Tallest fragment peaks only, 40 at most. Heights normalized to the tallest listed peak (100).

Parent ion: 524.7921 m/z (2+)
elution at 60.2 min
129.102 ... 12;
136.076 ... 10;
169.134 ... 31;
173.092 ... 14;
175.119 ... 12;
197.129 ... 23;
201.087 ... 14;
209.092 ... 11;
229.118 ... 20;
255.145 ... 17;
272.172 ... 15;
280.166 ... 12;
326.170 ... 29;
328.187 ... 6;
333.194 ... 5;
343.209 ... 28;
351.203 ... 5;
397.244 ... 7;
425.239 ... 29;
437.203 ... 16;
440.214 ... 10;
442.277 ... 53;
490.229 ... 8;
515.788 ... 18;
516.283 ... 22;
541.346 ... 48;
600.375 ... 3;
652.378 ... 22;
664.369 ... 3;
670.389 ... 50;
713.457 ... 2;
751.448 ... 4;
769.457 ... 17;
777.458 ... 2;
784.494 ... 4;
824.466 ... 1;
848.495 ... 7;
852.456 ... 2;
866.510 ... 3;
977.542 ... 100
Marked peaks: -
Peptide: unknown

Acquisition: The analysed material came from Homo sapiens. Recorded for this sample: strain: MDA-MB-231; material: cell lysate; extract: RNA pull-down with biotinylated antisense probe, on-bead tryptic digest. Proteins were subjected to digestion with trypsin. Instrument = Orbitrap Exploris 480; fragmentation = HCD.